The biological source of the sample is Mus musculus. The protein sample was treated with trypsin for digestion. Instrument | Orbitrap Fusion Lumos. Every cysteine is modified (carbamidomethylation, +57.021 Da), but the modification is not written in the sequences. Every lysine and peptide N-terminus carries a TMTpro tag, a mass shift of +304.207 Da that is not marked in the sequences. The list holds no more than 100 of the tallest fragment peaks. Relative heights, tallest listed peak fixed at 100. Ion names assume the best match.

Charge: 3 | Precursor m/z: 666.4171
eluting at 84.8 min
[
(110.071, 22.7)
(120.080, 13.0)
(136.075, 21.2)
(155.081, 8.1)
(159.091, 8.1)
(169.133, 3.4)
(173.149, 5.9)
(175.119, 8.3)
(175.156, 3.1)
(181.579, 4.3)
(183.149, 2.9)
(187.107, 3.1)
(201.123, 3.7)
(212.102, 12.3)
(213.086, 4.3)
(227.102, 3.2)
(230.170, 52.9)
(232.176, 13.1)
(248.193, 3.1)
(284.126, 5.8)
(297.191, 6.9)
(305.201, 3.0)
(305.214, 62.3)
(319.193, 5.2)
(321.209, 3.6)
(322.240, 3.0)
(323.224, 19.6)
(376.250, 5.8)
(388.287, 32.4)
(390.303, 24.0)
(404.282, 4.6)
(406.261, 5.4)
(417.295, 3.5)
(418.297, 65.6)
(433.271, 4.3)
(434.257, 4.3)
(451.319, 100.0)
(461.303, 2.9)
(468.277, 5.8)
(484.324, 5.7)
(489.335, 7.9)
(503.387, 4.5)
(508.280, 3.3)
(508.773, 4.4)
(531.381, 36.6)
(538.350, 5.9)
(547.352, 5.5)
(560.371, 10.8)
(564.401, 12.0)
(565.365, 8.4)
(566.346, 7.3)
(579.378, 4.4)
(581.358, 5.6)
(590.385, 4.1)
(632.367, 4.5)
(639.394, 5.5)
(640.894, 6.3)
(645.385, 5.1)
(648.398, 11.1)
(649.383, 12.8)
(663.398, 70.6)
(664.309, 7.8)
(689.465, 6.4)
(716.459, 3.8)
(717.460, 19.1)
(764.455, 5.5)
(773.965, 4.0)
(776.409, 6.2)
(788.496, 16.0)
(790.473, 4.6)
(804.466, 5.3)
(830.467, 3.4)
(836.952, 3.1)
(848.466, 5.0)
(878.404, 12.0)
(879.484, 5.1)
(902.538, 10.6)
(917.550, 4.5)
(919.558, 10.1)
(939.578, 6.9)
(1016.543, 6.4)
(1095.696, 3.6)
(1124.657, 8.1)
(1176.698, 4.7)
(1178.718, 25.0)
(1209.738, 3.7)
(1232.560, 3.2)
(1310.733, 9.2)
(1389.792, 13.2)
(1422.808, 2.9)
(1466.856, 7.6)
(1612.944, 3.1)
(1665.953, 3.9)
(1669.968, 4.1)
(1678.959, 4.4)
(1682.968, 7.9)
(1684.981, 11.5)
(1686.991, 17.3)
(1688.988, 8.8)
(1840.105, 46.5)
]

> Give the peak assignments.
y(1) 451.319, y(2) 566.346, y(3) 663.398, y(4) 1095.696, y(5) 1209.738, y(6)^2 640.894, y(7) 1466.856, y(8)^2 790.473, b(1) 418.297, b(2) 531.381, b(3) 717.460, b(4) 788.496, b(5) 902.538, b(8)^2 773.965, y(3)-18 645.385, a(1) 390.303, a(2) 503.387, a(3) 689.465, internal WANK 804.466, imm W 159.091, tag ion 305.214

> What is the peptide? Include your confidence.
LLWANKPDK
How sure: 99%

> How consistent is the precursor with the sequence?
Theoretical m/z = 666.4170, thus error = +0.2 ppm.

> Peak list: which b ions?
b1, b2, b3, b4, b5 and b8.

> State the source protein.
Sorting nexin-1 (Snx1, Q9WV80), residues 437 to 445.

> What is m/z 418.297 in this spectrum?
Assignment for m/z 418.297: b(1), i.e. the first residue (L), charge 1+.